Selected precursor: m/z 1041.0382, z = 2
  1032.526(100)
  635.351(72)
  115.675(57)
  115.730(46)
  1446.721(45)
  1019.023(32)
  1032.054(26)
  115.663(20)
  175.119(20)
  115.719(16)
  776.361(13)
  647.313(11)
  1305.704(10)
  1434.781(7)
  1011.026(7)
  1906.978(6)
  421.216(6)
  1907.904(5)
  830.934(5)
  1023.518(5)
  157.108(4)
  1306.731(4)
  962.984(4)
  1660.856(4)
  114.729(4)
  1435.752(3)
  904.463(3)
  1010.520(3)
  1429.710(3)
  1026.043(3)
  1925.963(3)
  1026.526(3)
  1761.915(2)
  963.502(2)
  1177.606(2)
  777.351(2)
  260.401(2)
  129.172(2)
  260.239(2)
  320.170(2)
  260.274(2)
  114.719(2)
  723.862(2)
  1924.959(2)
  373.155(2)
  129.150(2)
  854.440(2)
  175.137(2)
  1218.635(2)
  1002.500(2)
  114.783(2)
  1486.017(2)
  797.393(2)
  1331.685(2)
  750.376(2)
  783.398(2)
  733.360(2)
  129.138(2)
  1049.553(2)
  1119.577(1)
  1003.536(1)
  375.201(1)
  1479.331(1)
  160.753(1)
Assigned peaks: 175.119 is y1, 375.201 is y3, 635.351 is y5, 750.376 is y6, 1049.553 is y9, 1177.606 is y10, 1305.704 is y11, 1434.781 is y12, 1660.856 is y14, 830.934 is y14^2, 1761.915 is y15, 1924.959 is y16, 962.984 is y16^2, 320.170 is b2, 421.216 is b3, 647.313 is b5, 776.361 is b6, 904.463 is b7, 1032.526 is b8, 1218.635 is b10, 1331.685 is b11, 1446.721 is b12, 723.862 is b12^2, 797.393 is b13^2, 1906.978 is b16, 157.108 is y1-H2O, 733.360 is y6-NH3, 1907.904 is y16-NH3, 1429.710 is b12-NH3, 1925.963 is y16 13C
Assignment: RYTPEEKQSVLDFIAER (prob. 0.99)
Mods: none
Molecular formula: C92H145N25O30
Theoretical neutral mass: 2080.0589 Da
Cleavages seen: 13 of 16
From protein: Transposase IS3/IS911 family protein (Amuc_0127, B2ULS7)
Protein's organism: Akkermansia muciniphila
Neutral mass: 2080.062 Da
Order not fixed by the main ion series: P4-E5, S9-V10, A15-E16

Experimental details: This one is from Akkermansia muciniphila ATCC BAA-835. Sample conditions: strain: MucT (ATCC BAA-835); material: cells; medium: basal medium; treatment: vehicle control; time: 21 h. Digestion protease: trypsin. The measurements used Orbitrap Exploris 480 as the mass spectrometer and HCD for fragmentation.